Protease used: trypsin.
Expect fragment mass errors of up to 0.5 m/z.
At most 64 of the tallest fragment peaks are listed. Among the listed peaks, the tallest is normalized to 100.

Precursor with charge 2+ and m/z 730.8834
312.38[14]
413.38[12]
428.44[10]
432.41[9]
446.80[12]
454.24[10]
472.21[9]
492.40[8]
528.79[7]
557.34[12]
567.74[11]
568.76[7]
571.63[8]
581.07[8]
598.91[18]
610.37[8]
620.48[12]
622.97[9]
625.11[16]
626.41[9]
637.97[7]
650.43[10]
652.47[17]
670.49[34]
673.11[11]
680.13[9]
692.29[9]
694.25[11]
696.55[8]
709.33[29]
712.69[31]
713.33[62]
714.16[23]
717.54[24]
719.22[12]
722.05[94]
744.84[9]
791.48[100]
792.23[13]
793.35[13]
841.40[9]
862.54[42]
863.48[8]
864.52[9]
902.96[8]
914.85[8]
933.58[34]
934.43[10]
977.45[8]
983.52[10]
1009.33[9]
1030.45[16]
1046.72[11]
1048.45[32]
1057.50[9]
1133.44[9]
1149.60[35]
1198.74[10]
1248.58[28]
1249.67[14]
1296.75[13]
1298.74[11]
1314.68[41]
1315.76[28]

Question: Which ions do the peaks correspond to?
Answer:
312.38,b(3)
413.38,b(4)
432.41,y(4)
620.48,y(6)
625.11,y(13) 2+
652.47,b(7)-H2O
670.49,b(7)
722.05,prec-H2O 2+
791.48,y(8)
841.40,b(9)
862.54,y(9)
863.48,y(9) 13C
933.58,y(10)
934.43,y(10) 13C
1048.45,y(11)
1149.60,y(12)
1248.58,y(13)
1249.67,y(13) 13C
1296.75,b(14)-H2O
1314.68,b(14)
1315.76,b(14) 13C

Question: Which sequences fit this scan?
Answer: VIVTDAAGNTSDAVK (almost certain, 99%)

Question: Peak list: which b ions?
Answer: b3, b4, b7, b9 and b14.

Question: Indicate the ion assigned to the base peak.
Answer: m/z 791.48 = y(8); the last 8 residues (GNTSDAVK), charge 1+.